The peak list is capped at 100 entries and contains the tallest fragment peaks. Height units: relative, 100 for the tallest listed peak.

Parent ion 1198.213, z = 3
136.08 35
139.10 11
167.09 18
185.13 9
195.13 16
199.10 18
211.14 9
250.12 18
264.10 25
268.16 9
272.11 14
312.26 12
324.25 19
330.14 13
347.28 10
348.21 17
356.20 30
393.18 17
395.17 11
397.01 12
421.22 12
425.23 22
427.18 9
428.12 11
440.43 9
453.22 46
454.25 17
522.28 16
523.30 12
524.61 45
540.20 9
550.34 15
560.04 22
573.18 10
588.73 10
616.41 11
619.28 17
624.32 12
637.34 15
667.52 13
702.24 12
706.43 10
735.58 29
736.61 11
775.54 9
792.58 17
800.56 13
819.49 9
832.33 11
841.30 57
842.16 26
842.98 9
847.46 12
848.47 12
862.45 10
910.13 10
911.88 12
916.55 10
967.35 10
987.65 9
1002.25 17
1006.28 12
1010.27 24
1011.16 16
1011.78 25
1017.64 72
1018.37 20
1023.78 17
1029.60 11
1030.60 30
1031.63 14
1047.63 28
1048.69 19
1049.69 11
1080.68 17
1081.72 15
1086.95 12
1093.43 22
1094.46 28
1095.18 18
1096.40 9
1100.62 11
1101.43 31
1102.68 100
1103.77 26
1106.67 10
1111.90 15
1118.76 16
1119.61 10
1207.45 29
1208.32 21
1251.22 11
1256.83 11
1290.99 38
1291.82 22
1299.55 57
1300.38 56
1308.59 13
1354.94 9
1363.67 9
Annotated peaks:
y2: 272.11
y3: 428.12
y5: 624.32
y7: 792.58
y8^2: 440.43
y10: 1047.63
y10^2: 524.61
y11: 1118.76
y14^2: 735.58
y16^2: 841.30
b2: 199.10
y8-NH3: 862.45
y10-H2O: 1029.60
y10-NH3: 1030.60
y11-H2O: 1100.62
y25-H3PO4^2: 1290.99
b3-H3PO4: 268.16
b25-H3PO4^2: 1308.59
y11^2 or b5: 560.04
y10-NH3 isotope: 1031.63
y10 isotope: 1048.69
y11 isotope: 1119.61
ID: TPS(ph)PPEEPSPLPS(ph)PTAS(ph)PNHTLAPASPAPVRPR
Chance of being right: 30%
Close rivals: TPS(ph)PPEEPS(ph)PLPSPTAS(ph)PNHTLAPASPAPVRPR (prob. 25%); TPS(ph)PPEEPSPLPSPT(ph)AS(ph)PNHTLAPASPAPVRPR (prob. 10%); TPSPPEEPS(ph)PLPS(ph)PTAS(ph)PNHTLAPASPAPVRPR (prob. 10%); other (prob. 25%)
Observed mass: 3591.617 Da

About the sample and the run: The sample under study is from Mus musculus. The mass spectrometer was Orbitrap Fusion Lumos. The fragment scans are low resolution (about ±0.5 m/z).